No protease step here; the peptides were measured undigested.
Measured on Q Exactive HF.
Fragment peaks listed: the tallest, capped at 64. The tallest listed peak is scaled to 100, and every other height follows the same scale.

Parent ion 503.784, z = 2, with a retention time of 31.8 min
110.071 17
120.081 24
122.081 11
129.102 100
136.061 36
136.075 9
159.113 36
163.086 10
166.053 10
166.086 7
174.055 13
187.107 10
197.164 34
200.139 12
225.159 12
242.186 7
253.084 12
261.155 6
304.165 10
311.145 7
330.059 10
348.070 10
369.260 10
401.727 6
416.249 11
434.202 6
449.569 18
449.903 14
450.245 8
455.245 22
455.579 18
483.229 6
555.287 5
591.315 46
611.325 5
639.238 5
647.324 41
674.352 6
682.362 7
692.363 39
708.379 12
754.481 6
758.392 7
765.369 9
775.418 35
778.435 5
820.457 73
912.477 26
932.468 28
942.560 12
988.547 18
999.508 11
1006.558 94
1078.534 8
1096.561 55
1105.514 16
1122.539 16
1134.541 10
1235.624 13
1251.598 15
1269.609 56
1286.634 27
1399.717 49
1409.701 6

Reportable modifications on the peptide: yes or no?
Yes, oxidation on M9.

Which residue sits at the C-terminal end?
M, methionine.

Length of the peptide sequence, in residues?
Residues: 9.

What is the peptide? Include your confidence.
SVKTPKISM[Oxidation] [99%]

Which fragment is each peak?
| m/z | ion |
|---|---|
| 159.11 | a2 |
| 166.05 | y1 |
| 187.11 | b2 |
| 253.08 | y2 |
| 401.73 | y7-H2O 2+ |
| 416.25 | b4 |
| 591.32 | y5 |
| 674.35 | y6-H2O |
| 692.36 | y6 |
| 754.48 | b7 |
| 820.46 | y7 |
| 1006.56 | prec |

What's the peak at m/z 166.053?
You are looking at y1 at m/z 166.053, which corresponds to the last residue (M), charge 1+.

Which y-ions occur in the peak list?
y1, y2, y5, y6 and y7.